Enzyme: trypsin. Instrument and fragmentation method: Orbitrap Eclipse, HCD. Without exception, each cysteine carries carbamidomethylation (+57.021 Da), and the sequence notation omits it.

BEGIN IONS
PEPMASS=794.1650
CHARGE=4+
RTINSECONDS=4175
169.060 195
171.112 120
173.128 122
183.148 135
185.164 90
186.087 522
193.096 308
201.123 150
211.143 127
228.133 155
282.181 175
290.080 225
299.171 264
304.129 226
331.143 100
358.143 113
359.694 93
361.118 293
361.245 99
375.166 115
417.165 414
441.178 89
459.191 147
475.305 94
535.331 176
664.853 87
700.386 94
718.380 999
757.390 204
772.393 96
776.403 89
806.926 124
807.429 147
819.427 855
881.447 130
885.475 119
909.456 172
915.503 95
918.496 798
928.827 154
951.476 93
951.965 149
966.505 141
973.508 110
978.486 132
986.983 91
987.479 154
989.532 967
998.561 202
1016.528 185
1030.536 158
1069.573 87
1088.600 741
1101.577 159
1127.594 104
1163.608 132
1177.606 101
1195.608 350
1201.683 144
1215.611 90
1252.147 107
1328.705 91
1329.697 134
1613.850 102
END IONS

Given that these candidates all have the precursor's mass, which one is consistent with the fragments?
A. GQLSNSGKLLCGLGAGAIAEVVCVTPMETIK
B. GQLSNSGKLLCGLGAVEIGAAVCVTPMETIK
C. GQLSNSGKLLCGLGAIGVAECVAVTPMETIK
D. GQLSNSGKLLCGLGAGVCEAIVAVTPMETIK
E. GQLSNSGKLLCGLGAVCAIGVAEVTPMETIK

D, peptide GQLSNSGKLLCGLGAGVCEAIVAVTPMETIK.

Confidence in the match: firm, 99%
Fragment annotation: [(361.245, "y3"), (718.380, "y6"), (359.694, "y6++"), (819.427, "y7"), (918.496, "y8"), (989.532, "y9"), (1088.600, "y10"), (1201.683, "y11"), (186.087, "b2"), (299.171, "b3"), (772.393, "b8"), (885.475, "b9"), (998.561, "b10"), (1215.611, "b12"), (1328.705, "b13"), (664.853, "b13++"), (757.390, "b16++"), (806.926, "b17++"), (986.983, "b20++"), (169.060, "b2-NH3"), (171.112, "internal-GL"), (173.128, "internal-LS-CO"), (201.123, "internal-LS"), (228.133, "internal-GLG"), (290.080, "internal-CE"), (331.143, "internal-LCG"), (358.143, "internal-PME"), (361.118, "internal-CEA"), (459.191, "internal-TPME"), (807.429, "b17++ isotope"), (987.479, "b20++ isotope")]